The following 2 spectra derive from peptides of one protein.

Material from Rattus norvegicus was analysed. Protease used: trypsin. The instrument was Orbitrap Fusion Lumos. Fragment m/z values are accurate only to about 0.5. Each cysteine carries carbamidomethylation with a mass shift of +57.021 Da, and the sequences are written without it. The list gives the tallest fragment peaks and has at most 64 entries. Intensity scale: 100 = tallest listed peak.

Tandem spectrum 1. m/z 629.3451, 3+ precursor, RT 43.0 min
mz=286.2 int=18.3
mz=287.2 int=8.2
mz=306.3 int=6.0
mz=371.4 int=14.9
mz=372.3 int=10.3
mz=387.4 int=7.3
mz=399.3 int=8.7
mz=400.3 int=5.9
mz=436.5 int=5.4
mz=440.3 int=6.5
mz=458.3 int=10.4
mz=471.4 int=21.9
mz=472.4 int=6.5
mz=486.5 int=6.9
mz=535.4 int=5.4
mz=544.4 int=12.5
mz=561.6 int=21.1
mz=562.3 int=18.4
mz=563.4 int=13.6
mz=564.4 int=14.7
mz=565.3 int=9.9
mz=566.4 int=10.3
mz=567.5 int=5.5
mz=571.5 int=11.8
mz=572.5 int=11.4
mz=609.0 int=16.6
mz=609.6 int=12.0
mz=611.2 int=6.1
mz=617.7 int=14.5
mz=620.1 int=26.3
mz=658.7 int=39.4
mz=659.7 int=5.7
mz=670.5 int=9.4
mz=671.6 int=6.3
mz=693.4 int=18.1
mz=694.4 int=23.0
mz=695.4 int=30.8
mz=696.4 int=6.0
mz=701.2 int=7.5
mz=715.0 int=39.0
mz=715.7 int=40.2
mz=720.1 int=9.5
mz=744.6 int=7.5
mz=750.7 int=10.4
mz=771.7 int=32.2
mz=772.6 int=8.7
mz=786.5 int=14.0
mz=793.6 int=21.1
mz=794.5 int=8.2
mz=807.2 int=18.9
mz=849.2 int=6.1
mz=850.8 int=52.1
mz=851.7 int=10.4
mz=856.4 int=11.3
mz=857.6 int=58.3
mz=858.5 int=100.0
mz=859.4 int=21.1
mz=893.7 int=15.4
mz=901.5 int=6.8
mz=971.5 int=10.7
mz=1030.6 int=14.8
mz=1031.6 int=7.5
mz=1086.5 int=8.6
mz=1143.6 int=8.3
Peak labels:
| m/z | ion |
|---|---|
| 387.4 | y3 |
| 486.5 | y4 |
| 744.6 | y6 |
| 544.4 | y9²⁺ |
| 609.0 | y10²⁺ |
| 658.7 | y11²⁺ |
| 715.0 | y12²⁺ |
| 771.7 | y13²⁺ |
| 850.8 | y15²⁺ |
| 458.3 | b5 |
| 670.5 | b7 |
| 701.2 | b13²⁺ |
| 750.7 | b14²⁺ |
| 856.4 | b16²⁺ |
| 535.4 | y9-H2O²⁺ |
| 440.3 | b5-H2O |
| 807.2 | y14²⁺ or b15²⁺ |
Peptide: GESAILVENTKEEVIVR
Confidence: 99%

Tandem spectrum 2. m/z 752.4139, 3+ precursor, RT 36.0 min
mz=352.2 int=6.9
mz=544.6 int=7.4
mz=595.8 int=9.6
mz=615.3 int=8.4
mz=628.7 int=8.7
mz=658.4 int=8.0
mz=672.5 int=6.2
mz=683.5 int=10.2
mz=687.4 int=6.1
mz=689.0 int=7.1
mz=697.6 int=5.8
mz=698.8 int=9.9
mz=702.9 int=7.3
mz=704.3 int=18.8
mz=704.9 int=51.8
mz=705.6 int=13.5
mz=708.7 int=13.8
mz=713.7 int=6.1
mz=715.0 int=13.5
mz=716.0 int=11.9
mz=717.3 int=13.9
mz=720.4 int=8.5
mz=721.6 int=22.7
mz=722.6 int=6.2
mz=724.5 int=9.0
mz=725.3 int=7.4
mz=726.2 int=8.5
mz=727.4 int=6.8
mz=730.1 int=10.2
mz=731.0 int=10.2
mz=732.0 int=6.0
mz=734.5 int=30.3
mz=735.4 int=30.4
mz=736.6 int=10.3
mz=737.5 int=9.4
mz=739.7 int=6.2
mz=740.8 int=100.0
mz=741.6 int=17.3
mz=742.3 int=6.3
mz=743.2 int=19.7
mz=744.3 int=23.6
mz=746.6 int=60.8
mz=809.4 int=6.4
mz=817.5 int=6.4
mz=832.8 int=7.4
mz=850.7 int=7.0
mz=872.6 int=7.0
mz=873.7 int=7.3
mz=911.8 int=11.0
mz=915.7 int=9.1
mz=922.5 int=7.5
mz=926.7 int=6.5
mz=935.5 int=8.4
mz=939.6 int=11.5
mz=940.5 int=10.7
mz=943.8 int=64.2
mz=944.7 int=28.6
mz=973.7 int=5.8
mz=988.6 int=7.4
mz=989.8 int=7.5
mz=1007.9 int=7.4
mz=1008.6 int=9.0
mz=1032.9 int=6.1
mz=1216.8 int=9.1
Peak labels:
| m/z | ion |
|---|---|
| 615.3 | y5 |
| 744.3 | y6 |
| 872.6 | y7 |
| 973.7 | y8 |
| 1216.8 | y10 |
| 658.4 | y11²⁺ |
| 715.0 | y12²⁺ |
| 850.7 | y15²⁺ |
| 943.8 | y17²⁺ |
| 1007.9 | y18²⁺ |
| 352.2 | b4-H2O |
| 809.4 | b9-H2O |
| 922.5 | b10-H2O |
| 683.5 | b14-H2O²⁺ |
| 746.6 | parent-H2O³⁺ |
Peptide: GSPKGESAILVENTKEEVIVR
Confidence: 99%

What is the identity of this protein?
Reticulon-4 (Rtn4, Q9JK11).

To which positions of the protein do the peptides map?
GSPKGESAILVENTKEEVIVR (294-314), GESAILVENTKEEVIVR (298-314).

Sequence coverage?
21 of its 1163 residues (2%).